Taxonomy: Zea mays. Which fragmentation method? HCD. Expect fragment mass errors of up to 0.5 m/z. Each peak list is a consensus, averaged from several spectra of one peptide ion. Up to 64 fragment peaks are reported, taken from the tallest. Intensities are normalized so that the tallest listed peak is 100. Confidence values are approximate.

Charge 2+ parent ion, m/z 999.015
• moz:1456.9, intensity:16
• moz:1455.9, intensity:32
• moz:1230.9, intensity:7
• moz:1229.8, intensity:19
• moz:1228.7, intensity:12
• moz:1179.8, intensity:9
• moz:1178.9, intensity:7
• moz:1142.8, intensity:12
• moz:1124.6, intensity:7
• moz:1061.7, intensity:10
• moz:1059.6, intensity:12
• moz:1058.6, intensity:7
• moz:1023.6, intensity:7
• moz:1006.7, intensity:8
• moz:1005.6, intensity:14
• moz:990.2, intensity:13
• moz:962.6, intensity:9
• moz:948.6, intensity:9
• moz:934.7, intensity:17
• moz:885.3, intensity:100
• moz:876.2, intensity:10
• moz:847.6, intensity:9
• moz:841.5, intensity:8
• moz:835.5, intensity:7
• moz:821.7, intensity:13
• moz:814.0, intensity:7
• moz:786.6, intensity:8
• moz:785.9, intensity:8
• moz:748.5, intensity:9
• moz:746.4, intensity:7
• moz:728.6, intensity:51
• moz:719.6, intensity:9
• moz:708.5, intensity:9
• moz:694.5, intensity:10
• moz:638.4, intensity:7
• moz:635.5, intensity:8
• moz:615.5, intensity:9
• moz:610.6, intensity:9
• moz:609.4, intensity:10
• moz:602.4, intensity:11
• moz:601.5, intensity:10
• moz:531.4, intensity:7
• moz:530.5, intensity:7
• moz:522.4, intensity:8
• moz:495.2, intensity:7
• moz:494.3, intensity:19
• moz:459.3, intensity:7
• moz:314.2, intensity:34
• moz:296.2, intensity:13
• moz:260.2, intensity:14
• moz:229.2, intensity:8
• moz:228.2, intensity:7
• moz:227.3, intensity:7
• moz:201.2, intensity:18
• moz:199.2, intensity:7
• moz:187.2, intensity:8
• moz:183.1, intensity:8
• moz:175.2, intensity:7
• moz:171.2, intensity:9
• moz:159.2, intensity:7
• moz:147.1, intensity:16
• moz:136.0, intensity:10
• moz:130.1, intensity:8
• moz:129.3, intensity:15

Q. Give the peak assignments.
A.
147.1 y1
260.2 y2
494.3 y4
609.4 y5
708.5 y6
821.7 y7
1005.6 y9
1142.8 y10
1229.8 y11
615.5 y11^2+
1455.9 y13
728.6 y13^2+
785.9 y14^2+
885.3 y16^2+
229.2 b2
1124.6 y10-H2O
719.6 y13-H2O^2+
876.2 y16-H2O^2+
201.2 a2
934.7 y8 or y17^2+
990.2 p-H2O^2+
495.2 y4 M+1
1006.7 y9 M+1
1230.9 y11 M+1
1456.9 y13 M+1

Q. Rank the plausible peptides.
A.
1) EVPTDPESHALLVDSFLK [0.99]

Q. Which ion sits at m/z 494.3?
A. m/z 494.3 = y4; the last 4 residues (SFLK), charge 1+.

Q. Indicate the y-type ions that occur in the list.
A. y1, y2, y4, y5, y6, y7, y9, y10, y11, y13, y14 and y16.

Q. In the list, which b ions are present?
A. b2.

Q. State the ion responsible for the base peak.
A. m/z 885.3 corresponds to y16^2+, i.e. the last 16 residues (PTDPESHALLVDSFLK), charge 2+.